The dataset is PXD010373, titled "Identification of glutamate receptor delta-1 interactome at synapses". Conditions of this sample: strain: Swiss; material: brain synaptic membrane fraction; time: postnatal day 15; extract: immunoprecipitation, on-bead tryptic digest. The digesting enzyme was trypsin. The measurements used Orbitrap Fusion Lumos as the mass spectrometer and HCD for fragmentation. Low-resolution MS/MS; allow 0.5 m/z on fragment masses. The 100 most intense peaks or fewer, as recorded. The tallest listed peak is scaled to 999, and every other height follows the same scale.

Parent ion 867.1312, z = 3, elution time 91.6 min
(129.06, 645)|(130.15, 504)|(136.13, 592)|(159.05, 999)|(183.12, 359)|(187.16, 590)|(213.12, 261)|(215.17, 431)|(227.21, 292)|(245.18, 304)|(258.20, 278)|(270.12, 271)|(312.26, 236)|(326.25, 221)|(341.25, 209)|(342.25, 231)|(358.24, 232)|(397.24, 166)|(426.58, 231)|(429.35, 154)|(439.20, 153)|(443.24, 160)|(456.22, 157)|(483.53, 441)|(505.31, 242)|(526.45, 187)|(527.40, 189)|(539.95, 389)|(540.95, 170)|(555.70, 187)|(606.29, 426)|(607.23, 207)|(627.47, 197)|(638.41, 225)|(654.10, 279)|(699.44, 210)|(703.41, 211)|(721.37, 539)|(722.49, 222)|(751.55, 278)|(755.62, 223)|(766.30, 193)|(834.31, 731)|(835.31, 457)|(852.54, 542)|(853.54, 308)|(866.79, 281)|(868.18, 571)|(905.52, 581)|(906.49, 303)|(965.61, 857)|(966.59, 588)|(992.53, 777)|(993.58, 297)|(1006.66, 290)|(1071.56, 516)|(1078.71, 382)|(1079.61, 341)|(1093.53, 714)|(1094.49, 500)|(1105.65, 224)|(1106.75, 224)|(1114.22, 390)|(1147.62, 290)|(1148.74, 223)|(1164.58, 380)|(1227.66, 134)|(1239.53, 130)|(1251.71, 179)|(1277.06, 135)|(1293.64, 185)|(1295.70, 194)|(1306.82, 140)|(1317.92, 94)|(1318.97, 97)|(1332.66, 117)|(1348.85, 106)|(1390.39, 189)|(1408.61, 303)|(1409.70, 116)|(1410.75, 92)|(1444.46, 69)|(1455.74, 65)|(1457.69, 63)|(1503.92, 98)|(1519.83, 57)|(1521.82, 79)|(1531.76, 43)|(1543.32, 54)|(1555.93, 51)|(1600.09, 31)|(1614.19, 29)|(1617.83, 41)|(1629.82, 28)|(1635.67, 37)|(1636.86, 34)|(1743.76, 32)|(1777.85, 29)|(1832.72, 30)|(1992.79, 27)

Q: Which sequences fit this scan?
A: TILKAPDIILLDEATSALDTSNER (confidence 0.99)

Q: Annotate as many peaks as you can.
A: 187.16 is a2, 215.17 is b2, 456.22 is b4, 483.53 is b9++, 505.31 is y4, 527.40 is b5, 539.95 is b10++, 606.29 is y5, 607.23 is y5 iso1, 638.41 is y12-H2O++, 654.10 is b12++, 703.41 is y6-H2O, 721.37 is y6, 722.49 is y6 iso1, 834.31 is y7, 835.31 is y7 iso1, 852.54 is b8, 853.54 is b8 iso1, 905.52 is y8, 906.49 is y8 iso1, 965.61 is b9, 966.59 is b9 iso1, 992.53 is y9, 993.58 is y9 iso1, 1078.71 is b10, 1093.53 is y10, 1094.49 is y10 iso1, 1147.62 is y11-NH3, 1164.58 is y11, 1293.64 is y12, 1306.82 is b12, 1408.61 is y13, 1409.70 is y13 iso1, 1521.82 is y14, 1617.83 is y15-NH3

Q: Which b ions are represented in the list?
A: b2, b4, b5, b8, b9, b10 and b12.